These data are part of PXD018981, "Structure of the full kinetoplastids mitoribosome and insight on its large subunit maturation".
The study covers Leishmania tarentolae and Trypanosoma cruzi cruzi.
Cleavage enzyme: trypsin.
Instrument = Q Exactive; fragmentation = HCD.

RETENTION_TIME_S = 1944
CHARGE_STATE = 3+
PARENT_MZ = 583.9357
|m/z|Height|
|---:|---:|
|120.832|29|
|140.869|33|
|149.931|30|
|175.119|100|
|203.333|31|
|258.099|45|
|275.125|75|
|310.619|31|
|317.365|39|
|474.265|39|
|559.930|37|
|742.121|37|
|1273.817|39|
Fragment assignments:
  175.119 y1 +R
  474.265 y4 +IAD
  275.125 b2 +HH
Rank 1: HHSPDRDSSQEIADR (low, 60%) / another sequence or form (low, 40%)